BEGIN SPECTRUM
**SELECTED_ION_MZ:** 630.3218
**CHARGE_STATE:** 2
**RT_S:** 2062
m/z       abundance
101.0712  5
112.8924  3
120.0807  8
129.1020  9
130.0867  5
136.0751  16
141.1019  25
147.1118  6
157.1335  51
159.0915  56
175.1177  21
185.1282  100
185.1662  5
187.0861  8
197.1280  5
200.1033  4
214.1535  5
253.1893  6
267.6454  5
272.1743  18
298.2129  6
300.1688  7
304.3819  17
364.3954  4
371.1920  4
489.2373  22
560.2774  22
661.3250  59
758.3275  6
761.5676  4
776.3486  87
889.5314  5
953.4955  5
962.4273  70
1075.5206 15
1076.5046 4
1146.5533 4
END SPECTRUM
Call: LALWDTAGQER
Confidence: 99%
Chemical formula: C55H86N16O18; Monoisotopic mass: 1258.6306 Da; Precursor error: -1.2 ppm; Explained intensity: 77%; Cleavages seen: 8 of 10; From protein: Uncharacterized protein (PCOR1329_LOCUS30216, A0ABN9SK19); Precursor neutral mass: 1258.629 Da; Stretches of unproven order: G8-E10
Explained peaks:
ion	m/z
b2	185.1282
y7	776.3486
y8	962.4273
y6	661.3250
W immonium	159.0915
a2	157.1335
y5	560.2774
y4	489.2373
y1	175.1177
LW-CO internal	272.1743
y9	1075.5206
LW internal	300.1688
b3	298.2129
Q immonium	101.0712
y10	1146.5533

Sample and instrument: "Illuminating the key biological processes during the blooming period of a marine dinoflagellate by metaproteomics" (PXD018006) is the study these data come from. Sample organism: Prorocentrum donghaiense. Sample conditions: material: cells (field phytoplankton); setting: coastal sea, dinoflagellate bloom area; extract: tryptic peptides, high-pH reversed-phase fraction. Cleaved with trypsin. Acquisition details: instrument Q Exactive HF, fragmentation HCD.